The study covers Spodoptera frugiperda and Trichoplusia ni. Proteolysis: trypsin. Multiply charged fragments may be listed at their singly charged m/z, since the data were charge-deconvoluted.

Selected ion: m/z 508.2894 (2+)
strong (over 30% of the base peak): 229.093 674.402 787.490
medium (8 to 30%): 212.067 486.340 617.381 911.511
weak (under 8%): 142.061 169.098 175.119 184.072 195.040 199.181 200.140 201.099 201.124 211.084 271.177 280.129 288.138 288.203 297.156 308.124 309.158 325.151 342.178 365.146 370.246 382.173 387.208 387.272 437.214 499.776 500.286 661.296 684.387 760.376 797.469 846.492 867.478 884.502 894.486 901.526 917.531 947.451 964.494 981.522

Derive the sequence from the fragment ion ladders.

With m/z 508.2894 and charge 2+, the precursor has a neutral mass of 1014.564 Da.

y series | from C-terminus | start H2O + H+ (19.018):
y1 175.119: +156.101 = R
y2 288.203: +113.084 = L/I
y3 387.272: +99.069 = V
y4 486.340: +99.068 = V
y5 617.381: +131.041 = M
y6 674.402: +57.021 = G
y7 787.490: +113.088 = L/I
y8 901.526: +114.036 = N
Step from the final y ion to the whole peptide (MH+): 114.05 = N

b series, read from the N-terminus, beginning at a proton (1.007):
b2 229.093: +228.086 = a gap that may be M + P, or N + N (this step gives no order)
b3 342.178: +113.085 = L/I

The peptide assignment is NNIGMVVIR, for which the calculated mass is 1014.564 Da. The mass differences alone cannot distinguish L from I.

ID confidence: 99%
Peak identities: 175.12: y1; 201.10: a2; 211.08: b2-H2O; 212.07: b2-NH3; 229.09: b2; 271.18: y2-NH3; 288.14: int GMV; 288.20: y2; 325.15: b3-NH3; 342.18: b3; 370.25: y3-NH3; 382.17: b4-NH3; 387.21: int GMVV; 387.27: y3; 486.34: y4; 499.78: precursor-NH3²⁺; 617.38: y5; 674.40: y6; 787.49: y7; 884.50: y8-NH3; 901.53: y8